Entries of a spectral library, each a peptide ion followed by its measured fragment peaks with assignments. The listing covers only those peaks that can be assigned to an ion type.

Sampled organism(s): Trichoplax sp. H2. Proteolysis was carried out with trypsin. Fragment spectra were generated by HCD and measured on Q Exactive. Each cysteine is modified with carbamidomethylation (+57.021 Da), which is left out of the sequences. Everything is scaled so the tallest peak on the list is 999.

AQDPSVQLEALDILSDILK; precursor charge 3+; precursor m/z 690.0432
147.112 = 193 y1 | 183.076 = 217 b2-NH3
183.112 = 59 int(LS-H2O) | 185.091 = 66 int(PS)
199.179 = 75 int(IL-CO) | 200.102 = 341 b2
201.123 = 273 int(LS) | 215.137 = 65 int(LE-CO)
227.174 = 82 int(IL) | 229.117 = 97 int(LD)
242.149 = 55 int(QL) | 243.133 = 238 int(LE)
260.195 = 315 y2 | 298.102 = 98 b3-NH3
300.155 = 90 int(ALD) | 314.169 = 86 int(LEA)
315.128 = 377 b3 | 315.162 = 74 int(SVQ)
316.148 = 231 int(LSD) | 342.202 = 72 int(LDI)
371.189 = 71 int(QLE) | 373.279 = 184 y3
412.218 = 199 int(PSVQ) | 442.224 = 71 int(QLEA)
481.203 = 63 b5-H2O | 488.305 = 273 y4
542.310 = 52 y10-NH3++ | 575.337 = 811 y5
580.271 = 192 b6-H2O | 598.281 = 437 b6
688.419 = 944 y6 | 726.336 = 493 b7
801.507 = 464 y7 | 839.421 = 285 b8
916.533 = 999 y8 | 968.460 = 248 b9
1029.613 = 317 y9 | 1039.501 = 238 b10
1100.655 = 417 y10 | 1229.687 = 180 y11
1267.622 = 94 b12 | 1342.790 = 82 y12
Chance of being right: 99%

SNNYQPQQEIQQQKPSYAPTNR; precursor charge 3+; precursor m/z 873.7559
136.076 = 245 Imm-Y | 175.119 = 63 y1
185.055 = 166 b2-NH3 | 202.082 = 826 b2
226.118 = 176 int(QP) | 229.093 = 41 int(NN)
250.118 = 234 int(NY-CO) | 257.125 = 59 int(QQ)
278.112 = 146 int(NY) | 299.097 = 70 b3-NH3
316.124 = 374 b3 | 354.177 = 180 int(QPQ)
406.171 = 55 int(NYQ) | 451.192 = 161 a4
462.160 = 140 b4-NH3 | 470.238 = 50 y4-NH3
479.187 = 319 b4 | 483.220 = 146 int(PQQE)
487.261 = 441 y4 | 558.299 = 142 y5
590.223 = 163 b5-NH3 | 596.304 = 127 int(PQQEI)
607.248 = 45 b5 | 721.358 = 44 y6
765.902 = 48 y13++ | 808.385 = 45 y7
830.421 = 113 y14++ | 885.935 = 55 y15-NH3++
888.419 = 43 y8-NH3 | 894.457 = 124 y15++
905.445 = 999 y8 | 998.493 = 103 y17-NH3++
1007.008 = 735 y17++ | 1033.540 = 128 y9
1161.607 = 39 y10 | 1289.657 = 59 y11
1417.714 = 51 y12
Chance of being right: 99%

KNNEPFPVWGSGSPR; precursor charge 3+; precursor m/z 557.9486
120.081 = 986 Imm-F | 159.091 = 777 Imm-W
169.133 = 344 int(PV-CO) | 175.119 = 189 y1
197.128 = 176 int(PV) | 255.145 = 112 y2-NH3
272.172 = 52 y2 | 365.170 = 270 y7-NH3++
414.203 = 44 b7++ | 416.226 = 175 y4
486.230 = 162 b4 | 503.257 = 226 y5
542.265 = 104 y6-H2O | 560.277 = 812 y6
583.280 = 131 b5 | 713.331 = 89 b6-NH3
728.351 = 47 y7-H2O | 730.351 = 653 b6
746.358 = 999 y7 | 845.425 = 94 y8
926.471 = 249 b8 | 942.477 = 55 y9
Chance of being right: 99%

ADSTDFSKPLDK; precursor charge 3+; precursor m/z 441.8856
70.066 = 324 Imm-P | 74.061 = 177 y1++
84.081 = 423 Imm-K-NH3 | 86.097 = 999 Imm-L/I
88.040 = 104 Imm-D | 120.081 = 430 Imm-F
129.102 = 478 y1-H2O | 130.086 = 226 y1-NH3
147.113 = 216 y1 | 159.076 = 173 a2
187.072 = 155 b2 | 262.139 = 33 y2
417.742 = 52 y7++ | 472.275 = 130 y4
475.254 = 33 y8++ | 687.397 = 24 y6
Chance of being right: 99%

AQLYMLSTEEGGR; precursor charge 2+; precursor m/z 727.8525
136.075 = 306 Imm-Y | 175.119 = 74 y1
183.076 = 245 b2-NH3 | 183.113 = 80 int(LS-H2O)
200.103 = 999 b2 | 201.122 = 69 int(LS)
249.160 = 122 int(LY-CO) | 277.154 = 39 int(LY)
289.161 = 79 y3 | 313.186 = 401 b3
408.194 = 63 int(LYM) | 547.247 = 49 y5
648.291 = 160 y6 | 735.325 = 429 y7
848.414 = 335 y8 | 979.448 = 424 y9
1142.512 = 433 y10 | 1205.553 = 60 b11-H2O
1255.595 = 274 y11
Chance of being right: 99%